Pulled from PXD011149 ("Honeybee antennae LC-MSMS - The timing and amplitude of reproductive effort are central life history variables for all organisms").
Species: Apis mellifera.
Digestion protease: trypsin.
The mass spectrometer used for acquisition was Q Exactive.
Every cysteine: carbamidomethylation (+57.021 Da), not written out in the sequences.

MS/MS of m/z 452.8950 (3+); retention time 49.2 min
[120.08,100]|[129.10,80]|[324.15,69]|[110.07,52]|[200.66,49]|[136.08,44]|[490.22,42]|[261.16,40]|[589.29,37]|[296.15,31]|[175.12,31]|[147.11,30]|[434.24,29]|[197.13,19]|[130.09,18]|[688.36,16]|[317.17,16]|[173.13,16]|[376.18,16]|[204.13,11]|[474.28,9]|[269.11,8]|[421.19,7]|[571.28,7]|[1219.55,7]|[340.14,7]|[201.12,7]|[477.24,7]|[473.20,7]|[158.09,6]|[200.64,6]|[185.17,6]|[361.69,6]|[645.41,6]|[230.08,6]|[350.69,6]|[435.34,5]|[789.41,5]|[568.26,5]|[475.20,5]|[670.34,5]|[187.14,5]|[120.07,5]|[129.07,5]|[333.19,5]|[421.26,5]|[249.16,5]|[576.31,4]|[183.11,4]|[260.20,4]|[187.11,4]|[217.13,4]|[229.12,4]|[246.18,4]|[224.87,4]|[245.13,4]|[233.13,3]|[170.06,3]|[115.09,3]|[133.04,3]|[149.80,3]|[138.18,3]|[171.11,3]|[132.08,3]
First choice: HWPFTVVNDGGK, 99%
Modifications: none | Intensity explained: 64% | Backbone bonds with an ion: 10 of 11
Fragment ions:
[120.08,100] imm. F|[129.10,80] y1-H2O|[324.15,69] b2|[110.07,52] imm. H|[200.66,49] ?|[136.08,44] ?|[490.22,42] y5|[261.16,40] y3|[589.29,37] y6|[296.15,31] a2|[175.12,31] ?|[147.11,30] y1|[434.24,29] ?|[197.13,19] ?|[130.09,18] y1-NH3|[688.36,16] y7|[317.17,16] ?|[173.13,16] internal TV-CO|[376.18,16] y4|[204.13,11] y2|[474.28,9] ?|[269.11,8] ?|[421.19,7] b3|[571.28,7] y6-H2O|[1219.55,7] ?|[340.14,7] ?|[201.12,7] internal TV|[477.24,7] ?|[473.20,7] y5-NH3|[158.09,6] ?|[200.64,6] ?|[185.17,6] ?|[361.69,6] ?|[645.41,6] ?|[230.08,6] internal ND|[350.69,6] ?|[435.34,5] ?|[789.41,5] y8|[568.26,5] b4|[475.20,5] ?|[670.34,5] y7-H2O|[187.14,5] ?|[120.07,5] ?|[129.07,5] ?|[333.19,5] ?|[421.26,5] ?|[249.16,5] ?|[576.31,4] ?|[183.11,4] internal TV-H2O|[260.20,4] ?|[187.11,4] y2-NH3|[217.13,4] internal PF-CO|[229.12,4] ?|[246.18,4] ?|[224.87,4] ?|[245.13,4] internal PF|[233.13,3] ?|[170.06,3] ?|[115.09,3] ?|[133.04,3] ?|[149.80,3] ?|[138.18,3] ?|[171.11,3] ?|[132.08,3] ?